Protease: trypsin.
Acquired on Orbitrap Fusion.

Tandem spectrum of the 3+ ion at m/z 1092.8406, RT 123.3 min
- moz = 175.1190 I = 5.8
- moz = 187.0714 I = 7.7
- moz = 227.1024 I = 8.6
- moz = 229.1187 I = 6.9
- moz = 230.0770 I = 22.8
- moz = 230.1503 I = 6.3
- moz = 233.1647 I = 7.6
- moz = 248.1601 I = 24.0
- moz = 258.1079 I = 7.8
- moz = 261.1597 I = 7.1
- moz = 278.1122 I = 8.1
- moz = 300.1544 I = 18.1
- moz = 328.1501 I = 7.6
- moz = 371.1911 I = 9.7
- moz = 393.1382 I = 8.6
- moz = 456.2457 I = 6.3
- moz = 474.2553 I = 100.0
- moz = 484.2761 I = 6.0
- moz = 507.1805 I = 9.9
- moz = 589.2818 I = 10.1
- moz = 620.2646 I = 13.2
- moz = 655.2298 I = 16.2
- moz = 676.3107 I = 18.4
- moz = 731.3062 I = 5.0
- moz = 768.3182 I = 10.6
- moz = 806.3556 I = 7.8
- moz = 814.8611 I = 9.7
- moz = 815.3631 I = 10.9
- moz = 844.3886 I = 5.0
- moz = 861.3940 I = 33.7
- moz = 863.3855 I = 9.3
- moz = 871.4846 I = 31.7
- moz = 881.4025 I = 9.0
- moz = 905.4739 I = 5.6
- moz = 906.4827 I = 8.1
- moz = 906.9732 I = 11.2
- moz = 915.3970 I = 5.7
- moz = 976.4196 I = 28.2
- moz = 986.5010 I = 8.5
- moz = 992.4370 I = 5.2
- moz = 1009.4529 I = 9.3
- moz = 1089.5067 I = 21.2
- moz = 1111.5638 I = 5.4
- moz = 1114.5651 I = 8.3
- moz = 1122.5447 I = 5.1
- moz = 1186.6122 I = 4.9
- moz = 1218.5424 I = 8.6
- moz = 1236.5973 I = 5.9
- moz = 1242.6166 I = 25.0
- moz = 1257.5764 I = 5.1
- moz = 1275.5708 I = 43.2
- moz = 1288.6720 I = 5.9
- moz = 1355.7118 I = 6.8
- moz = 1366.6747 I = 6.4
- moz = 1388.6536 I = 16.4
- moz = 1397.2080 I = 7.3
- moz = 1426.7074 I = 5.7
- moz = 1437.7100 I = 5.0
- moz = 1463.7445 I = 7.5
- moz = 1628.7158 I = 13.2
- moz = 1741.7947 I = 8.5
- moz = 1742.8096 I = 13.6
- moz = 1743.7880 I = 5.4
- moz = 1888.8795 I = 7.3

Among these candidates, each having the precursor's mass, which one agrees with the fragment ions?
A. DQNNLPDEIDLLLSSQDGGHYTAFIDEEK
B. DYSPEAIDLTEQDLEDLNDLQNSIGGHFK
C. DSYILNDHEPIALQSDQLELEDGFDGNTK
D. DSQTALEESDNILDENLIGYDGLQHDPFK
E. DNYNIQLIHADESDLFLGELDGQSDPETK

E, that is, DNYNIQLIHADESDLFLGELDGQSDPETK.

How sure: 99%
Peak labels: 248.1601 (y2+) | 474.2553 (y4+) | 589.2818 (y5+) | 676.3107 (y6+) | 976.4196 (y9+) | 1089.5067 (y10+) | 1218.5424 (y11+) | 1275.5708 (y12+) | 1388.6536 (y13+) | 230.0770 (b2+) | 393.1382 (b3+) | 507.1805 (b4+) | 620.2646 (b5+) | 861.3940 (b7+) | 1111.5638 (b9+) | 1628.7158 (b14+) | 814.8611 (b14++) | 1741.7947 (b15+) | 1888.8795 (b16+) | 230.1503 (y2-H2O+) | 456.2457 (y4-H2O+) | 229.1187 (y4-NH3++) | 1257.5764 (y12-H2O+) | 731.3062 (b6-NH3+) | 844.3886 (b7-NH3+) | 806.3556 (b14-NH3++) | 187.0714 (internal-AD) | 227.1024 (internal-PE) | 233.1647 (internal-LF-CO) | 261.1597 (internal-LF) | 278.1122 (internal-NY) | 300.1544 (internal-LGE) | 328.1501 (internal-PET) | 815.3631 (b14++ 13C) | 1742.8096 (b15+ 13C)